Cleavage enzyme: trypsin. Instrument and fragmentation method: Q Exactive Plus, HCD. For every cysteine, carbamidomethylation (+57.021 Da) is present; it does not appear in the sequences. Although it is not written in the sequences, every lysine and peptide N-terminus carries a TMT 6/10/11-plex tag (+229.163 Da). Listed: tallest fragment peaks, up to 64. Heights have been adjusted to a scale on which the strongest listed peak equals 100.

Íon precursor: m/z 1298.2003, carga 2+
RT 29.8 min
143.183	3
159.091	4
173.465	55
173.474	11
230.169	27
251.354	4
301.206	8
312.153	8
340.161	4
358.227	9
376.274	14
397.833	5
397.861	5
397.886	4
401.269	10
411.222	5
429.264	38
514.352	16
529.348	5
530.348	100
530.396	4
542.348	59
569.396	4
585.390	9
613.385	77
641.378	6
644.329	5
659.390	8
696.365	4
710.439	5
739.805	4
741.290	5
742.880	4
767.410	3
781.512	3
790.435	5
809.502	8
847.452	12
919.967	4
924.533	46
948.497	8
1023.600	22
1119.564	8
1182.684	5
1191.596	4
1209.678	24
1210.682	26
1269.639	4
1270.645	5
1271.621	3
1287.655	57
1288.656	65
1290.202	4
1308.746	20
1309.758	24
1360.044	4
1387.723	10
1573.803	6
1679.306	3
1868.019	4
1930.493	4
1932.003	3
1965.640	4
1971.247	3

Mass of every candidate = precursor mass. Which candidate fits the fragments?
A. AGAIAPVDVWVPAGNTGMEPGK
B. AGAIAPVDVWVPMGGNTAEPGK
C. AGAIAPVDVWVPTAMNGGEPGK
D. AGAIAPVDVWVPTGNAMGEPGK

AGAIAPVDVWVPAGNTGMEPGK, labeled A. How many b and y ions match? 20 for A, 16 for B, 16 for C and 17 for D.

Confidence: near certain
Fragment ions: 376.274: y1, 530.348: y3, 659.390: y4, 790.435: y5, 847.452: y6, 948.497: y7, 1119.564: y9, 1287.655: y11, 644.329: y11(2+), 301.206: b1, 358.227: b2, 429.264: b3, 542.348: b4, 613.385: b5, 710.439: b6, 809.502: b7, 924.533: b8, 1023.600: b9, 1209.678: b10, 1308.746: b11, 641.378: y4-H2O, 1269.639: y11-H2O, 401.269: a3, 514.352: a4, 585.390: a5, 781.512: a7, 312.153: int(PVD), 340.161: int(PAGN), 411.222: int(PVDV), 696.365: int(PVDVWV), 159.091: immonium W, 230.169: tag ion, 1210.682: b10 isotope, 1270.645: y11-H2O isotope, 1288.656: y11 isotope, 1309.758: b11 isotope